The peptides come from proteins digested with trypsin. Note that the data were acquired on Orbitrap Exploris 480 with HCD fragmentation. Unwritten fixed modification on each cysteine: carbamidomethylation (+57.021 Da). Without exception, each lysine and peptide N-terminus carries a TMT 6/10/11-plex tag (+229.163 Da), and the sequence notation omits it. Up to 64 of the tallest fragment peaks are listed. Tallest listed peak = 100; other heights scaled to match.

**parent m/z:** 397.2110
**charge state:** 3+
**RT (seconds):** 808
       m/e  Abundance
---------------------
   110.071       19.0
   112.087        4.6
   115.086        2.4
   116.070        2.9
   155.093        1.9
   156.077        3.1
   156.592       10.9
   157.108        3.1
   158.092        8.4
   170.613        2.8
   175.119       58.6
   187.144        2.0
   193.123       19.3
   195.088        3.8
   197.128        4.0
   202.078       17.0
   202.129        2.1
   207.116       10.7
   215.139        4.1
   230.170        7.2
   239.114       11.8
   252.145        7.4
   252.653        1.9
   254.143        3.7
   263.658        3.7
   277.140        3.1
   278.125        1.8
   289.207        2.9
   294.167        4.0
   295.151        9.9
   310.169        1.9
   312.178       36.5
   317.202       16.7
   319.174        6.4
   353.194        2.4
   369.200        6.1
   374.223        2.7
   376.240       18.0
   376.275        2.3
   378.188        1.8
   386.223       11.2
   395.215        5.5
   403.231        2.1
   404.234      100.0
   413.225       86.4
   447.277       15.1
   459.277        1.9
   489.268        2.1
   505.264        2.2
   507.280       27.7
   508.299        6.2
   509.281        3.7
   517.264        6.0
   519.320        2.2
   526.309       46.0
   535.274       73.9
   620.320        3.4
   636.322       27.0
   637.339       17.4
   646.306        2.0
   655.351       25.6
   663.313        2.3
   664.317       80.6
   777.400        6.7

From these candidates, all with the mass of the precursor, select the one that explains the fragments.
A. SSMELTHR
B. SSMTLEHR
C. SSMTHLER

Candidate A.

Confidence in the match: very strong, 99%
Annotated peaks: 404.234 -> b2+, 413.225 -> y3+, 664.317 -> b4+, 535.274 -> b3+, 175.119 -> y1+, 526.309 -> y4+, 312.178 -> y2+, 507.280 -> a3+, 636.322 -> a4+, 655.351 -> y5+, 110.071 -> immonium H, 376.240 -> a2+, 637.339 -> y5-H2O+, 317.202 -> b1+, 239.114 -> int(TH), 386.223 -> b2-H2O+, 156.592 -> y2++, 207.116 -> y3++, 295.151 -> y2-NH3+, 158.092 -> y1-NH3+, 230.170 -> cleaved tag, 777.400 -> b5+, 319.174 -> y5-H2O++, 508.299 -> y4-H2O+, 517.264 -> b3-H2O+, 395.215 -> y3-H2O+, 112.087 -> immonium R-NH3, 215.139 -> int(LT), 294.167 -> y2-H2O+, 197.128 -> int(LT-H2O), 509.281 -> y4-NH3+, 263.658 -> y4++, 157.108 -> y1-H2O+, 289.207 -> a1+, 187.144 -> int(LT-CO), 646.306 -> b4-H2O+